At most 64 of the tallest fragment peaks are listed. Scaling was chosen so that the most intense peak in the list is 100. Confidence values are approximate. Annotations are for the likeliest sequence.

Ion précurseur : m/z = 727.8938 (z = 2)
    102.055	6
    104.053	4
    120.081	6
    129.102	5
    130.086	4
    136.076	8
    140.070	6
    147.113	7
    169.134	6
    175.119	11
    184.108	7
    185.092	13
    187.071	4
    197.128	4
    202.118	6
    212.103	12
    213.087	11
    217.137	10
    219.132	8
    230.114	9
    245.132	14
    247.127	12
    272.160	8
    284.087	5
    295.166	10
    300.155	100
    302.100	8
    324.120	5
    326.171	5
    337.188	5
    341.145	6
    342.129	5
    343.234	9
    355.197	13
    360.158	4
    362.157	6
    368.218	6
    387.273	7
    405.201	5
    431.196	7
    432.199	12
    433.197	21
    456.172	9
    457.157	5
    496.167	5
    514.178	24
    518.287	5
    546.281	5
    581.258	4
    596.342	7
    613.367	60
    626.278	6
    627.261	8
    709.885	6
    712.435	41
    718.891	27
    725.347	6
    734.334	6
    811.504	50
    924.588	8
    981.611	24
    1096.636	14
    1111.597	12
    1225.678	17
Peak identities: 102.055 = E immonium, 169.134 = VP-CO internal, 175.119 = y(1), 197.128 = VP internal, 202.118 = a(2), 212.103 = b(2)-H2O, 213.087 = b(2)-NH3, 230.114 = b(2), 284.087 = EDG-H2O internal, 302.100 = EDG internal, 326.171 = VPE internal, 341.145 = b(3)-H2O, 342.129 = b(3)-NH3, 387.273 = y(3), 456.172 = b(4)-H2O, 457.157 = b(4)-NH3, 514.178 = b(5)-NH3, 596.342 = y(5)-NH3, 613.367 = y(5), 626.278 = b(6)-H2O, 627.261 = b(6)-NH3, 712.435 = y(6), 718.891 = parent-H2O^2, 725.347 = b(7)-H2O, 811.504 = y(7), 924.588 = y(8), 981.611 = y(9), 1096.636 = y(10), 1225.678 = y(11)
Top hit: QTEDGLVVPEVLR
Confidence: 99%
Modified residues: none; Formula: C63H107N17O22; Mass error: -3.2 ppm; Bonds covered: 9 of 12; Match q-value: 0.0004; Protein match: Serine--tRNA ligase, cytoplasmic (SES1, P07284); Species: Saccharomyces cerevisiae; Neutral mass: 1453.773 Da; Specificity: one end was not made by the enzyme; Stretches of unproven order: Q1-T2, P9-E10, V11-L12

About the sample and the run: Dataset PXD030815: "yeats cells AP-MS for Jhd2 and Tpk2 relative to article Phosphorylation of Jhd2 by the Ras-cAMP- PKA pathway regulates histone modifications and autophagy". This sample is of Saccharomyces cerevisiae origin. Yeast grown in YPD to OD600 1.0; bead-beater lysis; anti-FLAG or IgG bead pull-down of tagged bait; on-bead reduction, alkylation, trypsin digestion; C18 desalting; nanoLC (PepMap C18, 70 min gradient) on Q Exactive HF, DDA; Proteome Discoverer search with phosphosites. Recorded for this sample: material: affinity-purified protein complexes from cell lysate; medium: YPD rich medium; time: grown to OD600 1.0; extract: anti-FLAG or IgG bead affinity purification, on-bead trypsin digest. The digesting enzyme was trypsin. Fragmentation was carried out by HCD, with Q Exactive HF as the instrument.